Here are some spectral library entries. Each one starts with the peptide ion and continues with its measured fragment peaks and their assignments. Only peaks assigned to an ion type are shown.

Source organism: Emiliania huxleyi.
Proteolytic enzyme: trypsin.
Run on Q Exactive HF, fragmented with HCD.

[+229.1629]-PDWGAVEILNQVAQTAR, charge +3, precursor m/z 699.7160
230.171/100 = tag ion
546.300/81 = y5
756.388/76 = b5
984.500/72 = b7
175.119/71 = y1
442.250/43 = b2
645.369/39 = y6
855.457/38 = b6
685.352/38 = b4
887.470/25 = y8
347.204/25 = y3
246.157/24 = y2
158.093/22 = y1-NH3
229.119/22 = internal VE
475.263/22 = y4
102.056/21 = imm(E)
243.109/20 = internal NQ
228.135/17 = internal LN
201.124/11 = internal VE-CO
728.394/11 = a5
229.129/10 = y2-NH3
200.103/9 = internal AQ
143.118/9 = internal AV-CO
159.092/9 = imm(W)
171.113/8 = internal AV
457.252/8 = y4-H2O
101.071/8 = imm(Q)
342.178/8 = internal NQV
870.445/8 = y8-NH3
330.178/8 = y3-NH3
Match probability: 0.99